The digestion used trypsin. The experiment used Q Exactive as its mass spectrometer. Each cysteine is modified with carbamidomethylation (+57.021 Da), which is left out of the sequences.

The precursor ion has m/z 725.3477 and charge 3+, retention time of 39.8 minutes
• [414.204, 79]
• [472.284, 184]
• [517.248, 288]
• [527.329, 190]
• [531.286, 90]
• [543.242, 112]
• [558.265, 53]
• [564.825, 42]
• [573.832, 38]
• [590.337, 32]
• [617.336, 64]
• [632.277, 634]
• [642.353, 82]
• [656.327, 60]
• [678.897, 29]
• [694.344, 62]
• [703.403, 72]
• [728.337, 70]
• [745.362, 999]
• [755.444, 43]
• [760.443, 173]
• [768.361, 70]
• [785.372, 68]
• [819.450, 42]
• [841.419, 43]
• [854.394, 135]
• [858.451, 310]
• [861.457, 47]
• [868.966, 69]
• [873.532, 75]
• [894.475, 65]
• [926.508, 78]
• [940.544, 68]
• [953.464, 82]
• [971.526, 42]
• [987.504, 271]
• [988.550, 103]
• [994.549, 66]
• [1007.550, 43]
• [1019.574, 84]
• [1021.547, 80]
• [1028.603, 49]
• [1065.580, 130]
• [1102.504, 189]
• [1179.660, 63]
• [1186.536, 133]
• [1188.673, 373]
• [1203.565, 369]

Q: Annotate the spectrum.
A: 517.248 y_5, 632.277 y_6 +D, 745.362 y_7 +I, 858.451 y_8 +I, 1203.565 y_11 +TDE, 414.204 b_4, 543.242 b_5 +E, 656.327 b_6 +L, 785.372 b_7 +E, 728.337 y_7-NH3, 841.419 y_8-NH3, 1186.536 y_11-NH3, 854.394 b_8-H2O, 953.464 b_9-H2O

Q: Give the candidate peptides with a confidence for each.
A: NADIELESVTDEIIDNNGGR
Assignment confidence: confident, 99%
Competing matches: none

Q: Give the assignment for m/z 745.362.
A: At m/z 745.362: y_7, corresponding to the last 7 residues (IDNNGGR), charge 1+.

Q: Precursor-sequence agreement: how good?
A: The m/z calculates to 725.3451, so the error is +3.6 ppm.

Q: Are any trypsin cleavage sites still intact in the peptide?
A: No.

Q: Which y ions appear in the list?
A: y5, y6, y7, y8 and y11.